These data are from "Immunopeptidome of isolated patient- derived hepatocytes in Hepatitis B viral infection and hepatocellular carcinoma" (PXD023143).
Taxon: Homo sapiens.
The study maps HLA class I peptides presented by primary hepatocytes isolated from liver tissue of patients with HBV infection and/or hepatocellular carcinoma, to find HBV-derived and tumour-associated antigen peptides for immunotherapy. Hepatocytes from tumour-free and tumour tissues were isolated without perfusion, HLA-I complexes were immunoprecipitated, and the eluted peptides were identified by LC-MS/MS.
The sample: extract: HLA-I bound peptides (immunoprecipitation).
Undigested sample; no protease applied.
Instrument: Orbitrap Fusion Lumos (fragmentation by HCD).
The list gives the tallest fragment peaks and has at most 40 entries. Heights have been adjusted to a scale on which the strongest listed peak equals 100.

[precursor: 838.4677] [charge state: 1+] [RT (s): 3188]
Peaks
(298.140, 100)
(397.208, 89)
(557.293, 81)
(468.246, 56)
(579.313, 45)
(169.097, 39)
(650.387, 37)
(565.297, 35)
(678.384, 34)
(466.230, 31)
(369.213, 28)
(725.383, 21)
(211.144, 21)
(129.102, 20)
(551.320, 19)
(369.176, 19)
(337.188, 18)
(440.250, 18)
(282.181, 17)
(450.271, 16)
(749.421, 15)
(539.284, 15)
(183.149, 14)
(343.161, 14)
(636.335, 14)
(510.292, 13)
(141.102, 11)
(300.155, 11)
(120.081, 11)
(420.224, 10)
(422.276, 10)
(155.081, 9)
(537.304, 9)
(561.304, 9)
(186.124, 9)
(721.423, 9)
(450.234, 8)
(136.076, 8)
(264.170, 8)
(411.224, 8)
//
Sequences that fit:
1. LPAPAEVAA | 0.99
Molecular formula: C38H63N9O12; Monoisotopic mass: 837.4596 Da; Matched intensity: 75%; Bonds covered: 7 of 8; Protein's organism: Homo sapiens; Precursor neutral mass: 837.460 Da; Stretches of unproven order: P4-A5
Marked peaks:
y6	557.293
y8	725.383
b2	211.144
b3	282.181
b5	450.271
b6	579.313
b7	678.384
b8	749.421
y6-H2O	539.284
b6-H2O	561.304
a2	183.149
a5	422.276
a6	551.320
a7	650.387
a8	721.423
PAE internal	298.140
AEV internal	300.155
PAPA internal	337.188
APAE internal	369.176
PAEV internal	397.208
PAPAE internal	466.230
PAEVA internal	468.246
PAPAEV internal	565.297